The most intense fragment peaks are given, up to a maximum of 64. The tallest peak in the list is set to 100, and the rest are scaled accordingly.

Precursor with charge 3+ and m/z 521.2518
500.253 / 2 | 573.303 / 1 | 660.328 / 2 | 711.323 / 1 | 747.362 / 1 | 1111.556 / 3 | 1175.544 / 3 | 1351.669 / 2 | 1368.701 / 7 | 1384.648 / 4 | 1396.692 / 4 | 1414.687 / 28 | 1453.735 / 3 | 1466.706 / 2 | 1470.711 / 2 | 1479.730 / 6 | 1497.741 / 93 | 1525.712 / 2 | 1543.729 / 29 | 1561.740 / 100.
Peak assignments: 1175.544 y10; 573.303 b5; 660.328 b6; 747.362 b7; 1396.692 b12; 711.323 y5-NH3; 1414.687 y12-H2O; 1368.701 a12; 1561.740 p
Proposed sequence: [Acetyl]-STRSVSSSSYRRM[Oxidation] [probable]
Modifications: acetylation on the N-terminus and oxidation on M13; Molecular formula: C61H104N22O24S; Precursor mass error: +1.4 ppm; Cleavages seen: 5 of 12; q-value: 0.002; Source protein: Vimentin (VIM, P08670); Location: 2-14; Order not shown by the fragments: S1-R3, S4-V5, S8-R12

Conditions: Derived from Homo sapiens. Conditions of this sample: extract: MHC class I immunoprecipitated peptides. No protease step here; the peptides were measured undigested. What were the spectra measured on? orbitrap.